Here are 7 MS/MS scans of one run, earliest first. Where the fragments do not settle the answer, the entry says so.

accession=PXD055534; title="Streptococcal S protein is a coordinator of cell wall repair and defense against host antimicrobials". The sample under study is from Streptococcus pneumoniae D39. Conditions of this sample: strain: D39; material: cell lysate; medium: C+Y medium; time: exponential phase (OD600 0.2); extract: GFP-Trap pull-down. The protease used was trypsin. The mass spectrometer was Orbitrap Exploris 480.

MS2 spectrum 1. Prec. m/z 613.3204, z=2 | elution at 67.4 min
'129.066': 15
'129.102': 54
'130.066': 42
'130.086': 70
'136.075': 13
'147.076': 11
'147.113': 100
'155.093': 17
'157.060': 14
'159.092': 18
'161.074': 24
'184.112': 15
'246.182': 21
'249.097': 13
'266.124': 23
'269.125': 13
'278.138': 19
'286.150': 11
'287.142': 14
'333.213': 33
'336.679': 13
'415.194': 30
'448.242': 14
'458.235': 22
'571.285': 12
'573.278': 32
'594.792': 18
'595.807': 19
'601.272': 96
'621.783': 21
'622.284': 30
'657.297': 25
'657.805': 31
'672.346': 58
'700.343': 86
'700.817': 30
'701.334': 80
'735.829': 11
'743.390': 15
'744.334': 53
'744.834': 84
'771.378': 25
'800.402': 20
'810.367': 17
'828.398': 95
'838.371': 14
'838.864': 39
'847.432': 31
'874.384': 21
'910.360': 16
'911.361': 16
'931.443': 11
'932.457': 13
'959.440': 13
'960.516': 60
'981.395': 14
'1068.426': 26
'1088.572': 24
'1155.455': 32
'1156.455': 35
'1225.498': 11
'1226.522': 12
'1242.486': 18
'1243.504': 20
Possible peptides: {"HQLFLEPEGR": "fairly high"}
Mods: none
Bond coverage: 4 of 9
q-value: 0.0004
Explained peaks:
'129.066': 15 "none"
'129.102': 54 "none"
'130.066': 42 "none"
'130.086': 70 "none"
'136.075': 13 "none"
'147.076': 11 "none"
'147.113': 100 "none"
'155.093': 17 "none"
'157.060': 14 "none"
'159.092': 18 "none"
'161.074': 24 "none"
'184.112': 15 "none"
'246.182': 21 "none"
'249.097': 13 "b2-NH3"
'266.124': 23 "b2"
'269.125': 13 "none"
'278.138': 19 "none"
'286.150': 11 "none"
'287.142': 14 "none"
'333.213': 33 "none"
'336.679': 13 "none"
'415.194': 30 "none"
'448.242': 14 "none"
'458.235': 22 "y4"
'571.285': 12 "none"
'573.278': 32 "none"
'594.792': 18 "none"
'595.807': 19 "none"
'601.272': 96 "none"
'621.783': 21 "none"
'622.284': 30 "none"
'657.297': 25 "none"
'657.805': 31 "none"
'672.346': 58 "none"
'700.343': 86 "none"
'700.817': 30 "none"
'701.334': 80 "none"
'735.829': 11 "none"
'743.390': 15 "none"
'744.334': 53 "none"
'744.834': 84 "none"
'771.378': 25 "none"
'800.402': 20 "none"
'810.367': 17 "none"
'828.398': 95 "none"
'838.371': 14 "none"
'838.864': 39 "none"
'847.432': 31 "y7"
'874.384': 21 "none"
'910.360': 16 "none"
'911.361': 16 "none"
'931.443': 11 "none"
'932.457': 13 "none"
'959.440': 13 "none"
'960.516': 60 "y8"
'981.395': 14 "none"
'1068.426': 26 "none"
'1088.572': 24 "y9"
'1155.455': 32 "none"
'1156.455': 35 "none"
'1225.498': 11 "none"
'1226.522': 12 "none"
'1242.486': 18 "none"
'1243.504': 20 "none"

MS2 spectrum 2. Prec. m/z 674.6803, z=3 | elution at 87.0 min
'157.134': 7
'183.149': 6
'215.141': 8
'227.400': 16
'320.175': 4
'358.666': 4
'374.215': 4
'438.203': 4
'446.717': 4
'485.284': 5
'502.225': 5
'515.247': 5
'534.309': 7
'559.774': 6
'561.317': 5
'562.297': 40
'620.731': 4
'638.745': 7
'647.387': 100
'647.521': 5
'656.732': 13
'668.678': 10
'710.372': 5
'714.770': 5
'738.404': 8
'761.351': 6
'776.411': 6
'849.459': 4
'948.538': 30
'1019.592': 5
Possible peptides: {"M(ox)KELDQNQAPIYESLVK": "fairly high"}
Mods: oxidation on M1
Bond coverage: 5 of 16
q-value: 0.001
Explained peaks:
'157.134': 7 "none"
'183.149': 6 "none"
'215.141': 8 "y4-NH3^2+"
'227.400': 16 "none"
'320.175': 4 "none"
'358.666': 4 "none"
'374.215': 4 "none"
'438.203': 4 "b7^2+"
'446.717': 4 "none"
'485.284': 5 "none"
'502.225': 5 "b8^2+"
'515.247': 5 "none"
'534.309': 7 "none"
'559.774': 6 "none"
'561.317': 5 "none"
'562.297': 40 "none"
'620.731': 4 "none"
'638.745': 7 "none"
'647.387': 100 "none"
'647.521': 5 "none"
'656.732': 13 "none"
'668.678': 10 "precursor-H2O^3+"
'710.372': 5 "none"
'714.770': 5 "none"
'738.404': 8 "y6"
'761.351': 6 "b6"
'776.411': 6 "none"
'849.459': 4 "none"
'948.538': 30 "y8"
'1019.592': 5 "y9"

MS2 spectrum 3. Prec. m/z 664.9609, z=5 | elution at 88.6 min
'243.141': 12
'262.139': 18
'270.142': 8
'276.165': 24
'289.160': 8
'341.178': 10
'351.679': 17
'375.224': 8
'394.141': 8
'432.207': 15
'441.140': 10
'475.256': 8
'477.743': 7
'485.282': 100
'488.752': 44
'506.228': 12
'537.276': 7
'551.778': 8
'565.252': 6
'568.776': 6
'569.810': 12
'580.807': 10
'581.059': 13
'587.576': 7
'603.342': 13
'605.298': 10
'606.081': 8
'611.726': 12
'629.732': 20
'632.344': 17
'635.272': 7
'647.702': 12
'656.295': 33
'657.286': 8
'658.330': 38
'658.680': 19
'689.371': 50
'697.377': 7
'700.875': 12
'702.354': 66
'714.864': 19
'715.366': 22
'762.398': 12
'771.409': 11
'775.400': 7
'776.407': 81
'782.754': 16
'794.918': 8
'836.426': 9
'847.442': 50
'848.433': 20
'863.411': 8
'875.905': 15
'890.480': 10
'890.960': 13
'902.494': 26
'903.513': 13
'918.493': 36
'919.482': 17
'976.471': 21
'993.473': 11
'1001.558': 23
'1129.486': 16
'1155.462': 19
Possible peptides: {"HQRPTNELPQGGIIEKEAAIHVSNVQVLDK": "fairly high"}
Mods: none
Bond coverage: 11 of 29
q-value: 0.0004
Explained peaks:
'243.141': 12 "none"
'262.139': 18 "y2"
'270.142': 8 "none"
'276.165': 24 "none"
'289.160': 8 "none"
'341.178': 10 "none"
'351.679': 17 "none"
'375.224': 8 "y3"
'394.141': 8 "none"
'432.207': 15 "b7^2+"
'441.140': 10 "none"
'475.256': 8 "none"
'477.743': 7 "none"
'485.282': 100 "none"
'488.752': 44 "b8^2+"
'506.228': 12 "none"
'537.276': 7 "b9^2+"
'551.778': 8 "none"
'565.252': 6 "none"
'568.776': 6 "none"
'569.810': 12 "y10^2+"
'580.807': 10 "none"
'581.059': 13 "none"
'587.576': 7 "none"
'603.342': 13 "none"
'605.298': 10 "none"
'606.081': 8 "none"
'611.726': 12 "none"
'629.732': 20 "none"
'632.344': 17 "none"
'635.272': 7 "none"
'647.702': 12 "none"
'656.295': 33 "none"
'657.286': 8 "none"
'658.330': 38 "b12^2+"
'658.680': 19 "none"
'689.371': 50 "none"
'697.377': 7 "none"
'700.875': 12 "none"
'702.354': 66 "none"
'714.864': 19 "b13^2+"
'715.366': 22 "b13^2+ 13C"
'762.398': 12 "b14-H2O^2+"
'771.409': 11 "b14^2+"
'775.400': 7 "none"
'776.407': 81 "none"
'782.754': 16 "none"
'794.918': 8 "none"
'836.426': 9 "none"
'847.442': 50 "none"
'848.433': 20 "none"
'863.411': 8 "b7"
'875.905': 15 "none"
'890.480': 10 "y16^2+"
'890.960': 13 "b16-H2O^2+"
'902.494': 26 "y8"
'903.513': 13 "none"
'918.493': 36 "none"
'919.482': 17 "none"
'976.471': 21 "none"
'993.473': 11 "none"
'1001.558': 23 "y9"
'1129.486': 16 "none"
'1155.462': 19 "none"

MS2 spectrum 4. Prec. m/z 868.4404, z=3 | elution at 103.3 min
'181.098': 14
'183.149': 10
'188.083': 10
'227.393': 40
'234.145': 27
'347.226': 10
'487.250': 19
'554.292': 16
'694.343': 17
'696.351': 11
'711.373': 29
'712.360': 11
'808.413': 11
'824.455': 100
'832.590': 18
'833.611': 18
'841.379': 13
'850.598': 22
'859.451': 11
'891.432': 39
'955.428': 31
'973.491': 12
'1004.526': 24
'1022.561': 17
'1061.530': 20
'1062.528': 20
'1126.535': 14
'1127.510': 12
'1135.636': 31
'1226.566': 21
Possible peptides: {"KEGPDALLPTLGGQTGLNM(ox)AM(ox)ELSK": "fairly high"}
Mods: oxidation on M19 and oxidation on M21
Bond coverage: 10 of 24
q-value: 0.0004
Explained peaks:
'181.098': 14 "none"
'183.149': 10 "none"
'188.083': 10 "none"
'227.393': 40 "none"
'234.145': 27 "y2"
'347.226': 10 "y3"
'487.250': 19 "none"
'554.292': 16 "int. PTLGGQ"
'694.343': 17 "y6"
'696.351': 11 "none"
'711.373': 29 "b7"
'712.360': 11 "none"
'808.413': 11 "none"
'824.455': 100 "b8"
'832.590': 18 "none"
'833.611': 18 "none"
'841.379': 13 "y7"
'850.598': 22 "none"
'859.451': 11 "none"
'891.432': 39 "none"
'955.428': 31 "y8"
'973.491': 12 "none"
'1004.526': 24 "b10-H2O"
'1022.561': 17 "b10"
'1061.530': 20 "y10-CH4SO"
'1062.528': 20 "y10-CH4SO 13C"
'1126.535': 14 "none"
'1127.510': 12 "none"
'1135.636': 31 "b11"
'1226.566': 21 "y11"

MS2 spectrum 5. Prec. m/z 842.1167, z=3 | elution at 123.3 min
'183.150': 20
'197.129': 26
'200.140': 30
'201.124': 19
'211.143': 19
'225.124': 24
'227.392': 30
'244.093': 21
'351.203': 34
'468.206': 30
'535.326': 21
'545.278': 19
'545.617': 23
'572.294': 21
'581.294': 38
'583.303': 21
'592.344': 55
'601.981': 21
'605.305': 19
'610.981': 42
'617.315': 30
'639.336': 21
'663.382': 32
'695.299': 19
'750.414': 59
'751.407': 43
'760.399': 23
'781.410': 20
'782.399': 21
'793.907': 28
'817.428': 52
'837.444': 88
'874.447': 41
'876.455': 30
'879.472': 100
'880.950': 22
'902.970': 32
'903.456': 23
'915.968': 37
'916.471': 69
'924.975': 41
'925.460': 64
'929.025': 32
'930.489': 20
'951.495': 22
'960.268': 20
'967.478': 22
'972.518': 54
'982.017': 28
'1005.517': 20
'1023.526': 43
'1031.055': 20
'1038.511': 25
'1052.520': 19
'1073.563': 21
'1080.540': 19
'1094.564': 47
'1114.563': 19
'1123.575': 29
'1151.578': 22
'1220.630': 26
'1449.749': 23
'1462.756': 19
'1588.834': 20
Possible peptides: {"(pyro)-QLENLSVPVVELDTKPFRDDVK": "fairly high"}
Mods: cyclisation to pyroglutamate on the N-terminus
Bond coverage: 9 of 21
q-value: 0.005
Explained peaks:
'183.150': 20 "none"
'197.129': 26 "a2"
'200.140': 30 "none"
'201.124': 19 "none"
'211.143': 19 "none"
'225.124': 24 "b2"
'227.392': 30 "none"
'244.093': 21 "none"
'351.203': 34 "none"
'468.206': 30 "b4"
'535.326': 21 "none"
'545.278': 19 "none"
'545.617': 23 "none"
'572.294': 21 "none"
'581.294': 38 "b5"
'583.303': 21 "none"
'592.344': 55 "none"
'601.981': 21 "none"
'605.305': 19 "none"
'610.981': 42 "none"
'617.315': 30 "none"
'639.336': 21 "none"
'663.382': 32 "none"
'695.299': 19 "none"
'750.414': 59 "none"
'751.407': 43 "none"
'760.399': 23 "none"
'781.410': 20 "y13^2+"
'782.399': 21 "none"
'793.907': 28 "none"
'817.428': 52 "none"
'837.444': 88 "none"
'874.447': 41 "none"
'876.455': 30 "y7"
'879.472': 100 "y15^2+"
'880.950': 22 "none"
'902.970': 32 "none"
'903.456': 23 "none"
'915.968': 37 "none"
'916.471': 69 "none"
'924.975': 41 "none"
'925.460': 64 "none"
'929.025': 32 "y16^2+"
'930.489': 20 "none"
'951.495': 22 "none"
'960.268': 20 "none"
'967.478': 22 "none"
'972.518': 54 "y17^2+"
'982.017': 28 "none"
'1005.517': 20 "none"
'1023.526': 43 "none"
'1031.055': 20 "none"
'1038.511': 25 "none"
'1052.520': 19 "none"
'1073.563': 21 "b19-H2O^2+"
'1080.540': 19 "none"
'1094.564': 47 "none"
'1114.563': 19 "none"
'1123.575': 29 "none"
'1151.578': 22 "none"
'1220.630': 26 "y10"
'1449.749': 23 "none"
'1462.756': 19 "y12"
'1588.834': 20 "none"

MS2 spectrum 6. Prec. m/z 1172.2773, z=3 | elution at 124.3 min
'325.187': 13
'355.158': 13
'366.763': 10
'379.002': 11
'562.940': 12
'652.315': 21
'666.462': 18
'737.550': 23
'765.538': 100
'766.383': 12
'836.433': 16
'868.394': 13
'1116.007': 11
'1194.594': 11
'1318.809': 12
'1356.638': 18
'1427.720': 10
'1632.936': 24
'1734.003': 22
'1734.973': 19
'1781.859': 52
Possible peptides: {"RIIAVLVPNIVEEGETPQEAYDLEAIMYNPK": "low"}
Explained peaks:
'325.187': 13 "int. PNI"
'355.158': 13 "none"
'366.763': 10 "none"
'379.002': 11 "none"
'562.940': 12 "none"
'652.315': 21 "y5"
'666.462': 18 "b6"
'737.550': 23 "none"
'765.538': 100 "b7"
'766.383': 12 "none"
'836.433': 16 "y7"
'868.394': 13 "none"
'1116.007': 11 "none"
'1194.594': 11 "none"
'1318.809': 12 "none"
'1356.638': 18 "y11"
'1427.720': 10 "none"
'1632.936': 24 "b15"
'1734.003': 22 "b16"
'1734.973': 19 "none"
'1781.859': 52 "y15"

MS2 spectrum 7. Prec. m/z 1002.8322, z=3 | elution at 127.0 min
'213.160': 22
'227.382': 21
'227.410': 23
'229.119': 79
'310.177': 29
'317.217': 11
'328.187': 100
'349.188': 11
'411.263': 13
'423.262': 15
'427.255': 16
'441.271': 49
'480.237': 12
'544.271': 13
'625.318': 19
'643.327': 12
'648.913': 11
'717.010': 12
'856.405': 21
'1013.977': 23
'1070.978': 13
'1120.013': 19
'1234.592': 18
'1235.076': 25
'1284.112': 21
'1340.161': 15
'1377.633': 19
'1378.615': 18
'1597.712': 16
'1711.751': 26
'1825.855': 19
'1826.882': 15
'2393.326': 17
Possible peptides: {"EVVLVDIVDTVLNGYYDKDFTQMMAK": "fairly high"}
Mods: none
Bond coverage: 10 of 25
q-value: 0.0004
Explained peaks:
'213.160': 22 "int. VL"
'227.382': 21 "none"
'227.410': 23 "none"
'229.119': 79 "b2"
'310.177': 29 "b3-H2O"
'317.217': 11 "none"
'328.187': 100 "b3"
'349.188': 11 "y3"
'411.263': 13 "none"
'423.262': 15 "b4-H2O"
'427.255': 16 "int. VLVD"
'441.271': 49 "b4"
'480.237': 12 "y4"
'544.271': 13 "none"
'625.318': 19 "none"
'643.327': 12 "none"
'648.913': 11 "none"
'717.010': 12 "none"
'856.405': 21 "y7"
'1013.977': 23 "none"
'1070.978': 13 "none"
'1120.013': 19 "y19^2+"
'1234.592': 18 "none"
'1235.076': 25 "none"
'1284.112': 21 "none"
'1340.161': 15 "y23^2+"
'1377.633': 19 "y11"
'1378.615': 18 "none"
'1597.712': 16 "y13"
'1711.751': 26 "y14"
'1825.855': 19 "none"
'1826.882': 15 "none"
'2393.326': 17 "none"